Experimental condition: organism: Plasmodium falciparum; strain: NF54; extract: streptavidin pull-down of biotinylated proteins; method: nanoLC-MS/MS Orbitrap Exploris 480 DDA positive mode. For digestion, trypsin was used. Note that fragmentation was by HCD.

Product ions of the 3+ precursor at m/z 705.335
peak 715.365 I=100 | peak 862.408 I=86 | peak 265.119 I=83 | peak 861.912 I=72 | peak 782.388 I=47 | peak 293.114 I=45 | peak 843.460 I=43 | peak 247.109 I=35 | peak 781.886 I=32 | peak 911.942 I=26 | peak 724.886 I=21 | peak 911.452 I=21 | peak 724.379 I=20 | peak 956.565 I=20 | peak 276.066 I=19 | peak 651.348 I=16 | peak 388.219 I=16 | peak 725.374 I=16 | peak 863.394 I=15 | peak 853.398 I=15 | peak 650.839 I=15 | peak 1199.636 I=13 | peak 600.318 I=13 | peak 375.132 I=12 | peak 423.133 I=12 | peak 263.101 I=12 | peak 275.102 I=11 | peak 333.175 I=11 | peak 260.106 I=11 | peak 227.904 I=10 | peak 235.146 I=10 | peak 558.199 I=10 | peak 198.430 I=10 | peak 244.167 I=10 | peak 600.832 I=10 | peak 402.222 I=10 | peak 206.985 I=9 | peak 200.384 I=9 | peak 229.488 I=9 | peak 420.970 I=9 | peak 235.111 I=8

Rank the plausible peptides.
EYVC(cam)DFTDQLKPTESGPK
Estimated confidence: confident

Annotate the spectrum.
- y2, 244.167
- y4, 388.219
- y7, 715.365
- y8, 843.460
- y11, 1199.636
- y11(2+), 600.318
- y12(2+), 650.839
- y13(2+), 724.379
- y14(2+), 781.886
- y15(2+), 861.912
- y16(2+), 911.452
- b2, 293.114
- y15-NH3(2+), 853.398
- b2-H2O, 275.102
- a2, 265.119
- int(VC(cam)), 260.106
- int(C(cam)D), 276.066
- int(VC(cam)D), 375.132
- int(C(cam)DF), 423.133
- y13(2+) 13C, 724.886
- y14(2+) 13C, 782.388
- y15(2+) 13C, 862.408

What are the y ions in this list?
y2, y4, y7, y8, y11, y12, y13, y14, y15 and y16.

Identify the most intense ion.
The ion y7 accounts for m/z 715.365: the last 7 residues (PTESGPK), charge 1+.

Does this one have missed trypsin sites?
Missed cleavages: none.